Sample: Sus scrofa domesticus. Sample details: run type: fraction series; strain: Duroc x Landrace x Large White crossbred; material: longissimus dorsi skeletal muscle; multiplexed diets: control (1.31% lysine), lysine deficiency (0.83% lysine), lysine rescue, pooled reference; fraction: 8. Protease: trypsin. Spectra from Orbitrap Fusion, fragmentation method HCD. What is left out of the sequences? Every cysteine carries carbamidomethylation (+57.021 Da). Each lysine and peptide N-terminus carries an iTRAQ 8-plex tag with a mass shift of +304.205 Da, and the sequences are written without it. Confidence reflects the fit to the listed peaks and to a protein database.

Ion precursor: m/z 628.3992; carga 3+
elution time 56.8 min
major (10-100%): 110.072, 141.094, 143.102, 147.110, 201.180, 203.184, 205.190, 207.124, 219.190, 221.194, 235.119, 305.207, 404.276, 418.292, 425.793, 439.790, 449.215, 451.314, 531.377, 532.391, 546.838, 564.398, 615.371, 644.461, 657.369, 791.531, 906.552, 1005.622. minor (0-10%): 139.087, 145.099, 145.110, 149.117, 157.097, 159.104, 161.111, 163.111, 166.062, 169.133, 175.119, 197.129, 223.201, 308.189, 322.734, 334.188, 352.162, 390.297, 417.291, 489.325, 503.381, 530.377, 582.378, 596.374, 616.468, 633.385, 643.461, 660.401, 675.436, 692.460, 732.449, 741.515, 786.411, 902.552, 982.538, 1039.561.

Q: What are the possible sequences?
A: LILPHVDVQLK
How sure: 99%

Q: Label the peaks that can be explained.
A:
* 110.072 = Imm-H
* 207.124 = internal PH-CO
* 235.119 = internal PH
* 334.188 = internal PHV
* 352.162 = internal HVD
* 390.297 = a1+
* 418.292 = b1+
* 439.790 = b5++
* 449.215 = internal PHVD
* 451.314 = y1+
* 489.325 = b6++
* 503.381 = a2+
* 531.377 = b2+
* 546.838 = b7++
* 564.398 = y2+
* 596.374 = b8++
* 616.468 = a3+
* 644.461 = b3+
* 660.401 = b9++
* 675.436 = y3-NH3+
* 692.460 = y3+
* 741.515 = b4+
* 791.531 = y4+
* 906.552 = y5+
* 1005.622 = y6+